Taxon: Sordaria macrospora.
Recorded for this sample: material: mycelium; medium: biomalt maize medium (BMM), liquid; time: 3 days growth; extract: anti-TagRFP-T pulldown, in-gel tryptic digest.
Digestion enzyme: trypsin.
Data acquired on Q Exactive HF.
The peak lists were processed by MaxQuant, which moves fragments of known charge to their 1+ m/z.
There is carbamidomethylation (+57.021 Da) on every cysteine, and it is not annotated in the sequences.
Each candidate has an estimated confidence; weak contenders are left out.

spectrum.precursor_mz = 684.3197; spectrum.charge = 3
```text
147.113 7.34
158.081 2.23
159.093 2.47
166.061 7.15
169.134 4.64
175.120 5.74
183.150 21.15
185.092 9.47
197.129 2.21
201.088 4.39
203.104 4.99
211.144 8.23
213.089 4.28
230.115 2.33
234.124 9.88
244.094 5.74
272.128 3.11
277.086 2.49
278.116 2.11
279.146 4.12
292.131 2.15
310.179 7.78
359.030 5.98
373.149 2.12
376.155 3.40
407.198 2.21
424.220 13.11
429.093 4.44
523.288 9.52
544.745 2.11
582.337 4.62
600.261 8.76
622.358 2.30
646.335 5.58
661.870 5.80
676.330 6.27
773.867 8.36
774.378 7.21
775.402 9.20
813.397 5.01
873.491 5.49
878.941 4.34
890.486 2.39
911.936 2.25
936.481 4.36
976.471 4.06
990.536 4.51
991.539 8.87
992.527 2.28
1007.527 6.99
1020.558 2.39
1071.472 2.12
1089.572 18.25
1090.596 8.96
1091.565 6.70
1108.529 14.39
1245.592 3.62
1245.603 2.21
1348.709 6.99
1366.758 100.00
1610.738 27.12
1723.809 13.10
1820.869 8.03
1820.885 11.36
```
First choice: ETPIFM[Oxidation]AHGDADQVVNYK
Est. probability: 0.99
Modifications: oxidation on M6; Monoisotopic mass: 2049.9466 Da; Share of listed intensity explained: 26%; Backbone bonds with an ion: 11 of 17; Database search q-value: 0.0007; From protein: Acyl-protein thioesterase 1 (SMACR_05471, A0A8S8ZH91); Organism: Sordaria macrospora
Annotated peaks:
147.11,y1
203.10,a2
213.09,b2-H2O
244.09,int GDA
310.18,y2
407.20,y3-NH3
424.22,y3
523.29,y4
622.36,y5
936.48,y8
1108.53,y10
1245.59,y11
1610.74,y14
1723.81,y15
1820.87,y16